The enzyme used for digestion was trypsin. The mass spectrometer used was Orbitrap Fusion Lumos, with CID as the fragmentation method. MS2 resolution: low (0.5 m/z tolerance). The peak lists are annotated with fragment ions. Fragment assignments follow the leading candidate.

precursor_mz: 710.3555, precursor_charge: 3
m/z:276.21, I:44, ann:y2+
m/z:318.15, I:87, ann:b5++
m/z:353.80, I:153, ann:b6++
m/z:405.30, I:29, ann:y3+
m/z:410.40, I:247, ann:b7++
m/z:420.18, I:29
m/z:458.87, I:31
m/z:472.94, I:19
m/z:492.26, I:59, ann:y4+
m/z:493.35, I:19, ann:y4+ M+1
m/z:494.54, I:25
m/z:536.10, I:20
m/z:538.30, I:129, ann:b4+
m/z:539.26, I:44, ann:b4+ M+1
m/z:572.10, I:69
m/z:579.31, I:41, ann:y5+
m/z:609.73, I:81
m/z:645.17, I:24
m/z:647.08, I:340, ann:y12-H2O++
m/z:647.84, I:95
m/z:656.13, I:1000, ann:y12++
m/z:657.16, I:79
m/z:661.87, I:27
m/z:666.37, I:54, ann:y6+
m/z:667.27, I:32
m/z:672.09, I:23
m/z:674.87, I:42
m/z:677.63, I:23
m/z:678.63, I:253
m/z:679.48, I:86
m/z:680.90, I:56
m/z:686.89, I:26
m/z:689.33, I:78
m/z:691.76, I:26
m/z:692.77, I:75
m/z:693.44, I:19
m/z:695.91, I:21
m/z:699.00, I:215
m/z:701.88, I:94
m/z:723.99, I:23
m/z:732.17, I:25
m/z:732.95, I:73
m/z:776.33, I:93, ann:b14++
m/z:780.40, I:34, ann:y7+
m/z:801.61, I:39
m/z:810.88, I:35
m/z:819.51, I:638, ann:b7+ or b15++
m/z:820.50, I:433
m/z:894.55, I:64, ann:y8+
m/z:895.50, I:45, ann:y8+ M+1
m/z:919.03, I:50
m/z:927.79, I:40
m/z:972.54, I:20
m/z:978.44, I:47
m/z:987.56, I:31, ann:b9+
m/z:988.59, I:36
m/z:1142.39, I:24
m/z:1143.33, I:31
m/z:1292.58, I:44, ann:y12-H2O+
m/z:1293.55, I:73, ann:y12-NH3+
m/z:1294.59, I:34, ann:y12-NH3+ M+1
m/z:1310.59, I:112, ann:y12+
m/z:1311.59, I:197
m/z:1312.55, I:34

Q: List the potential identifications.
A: {"(tmt)-GPPGPALPATM(ox)NNSSSETR": "99%"}